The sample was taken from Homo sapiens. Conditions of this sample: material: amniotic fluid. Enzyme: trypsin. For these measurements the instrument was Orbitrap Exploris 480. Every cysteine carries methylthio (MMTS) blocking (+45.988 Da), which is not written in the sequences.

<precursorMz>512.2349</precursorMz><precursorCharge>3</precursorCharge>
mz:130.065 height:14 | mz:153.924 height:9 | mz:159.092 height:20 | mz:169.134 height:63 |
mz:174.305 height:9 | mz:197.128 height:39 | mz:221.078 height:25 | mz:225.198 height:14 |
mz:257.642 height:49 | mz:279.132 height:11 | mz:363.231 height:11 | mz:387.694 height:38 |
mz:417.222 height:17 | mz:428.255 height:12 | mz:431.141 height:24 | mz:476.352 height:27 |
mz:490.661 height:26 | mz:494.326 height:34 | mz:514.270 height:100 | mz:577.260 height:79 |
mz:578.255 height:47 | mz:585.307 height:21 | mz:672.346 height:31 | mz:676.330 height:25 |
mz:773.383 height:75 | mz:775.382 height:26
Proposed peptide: QLGCGWATSAPGNAR (prob. 90%)
Chemical formula: C63H99N21O20S2 | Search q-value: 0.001 | Species: Homo sapiens | Residues the ladder does not order: Q1-A7, G12-R15
Ion assignments: imm. W = 159.092 | y5++ = 257.642 | y4 = 417.222 | b4-NH3 = 431.141 | y5 = 514.270 | y6 = 585.307 | y7 = 672.346 | y8 = 773.383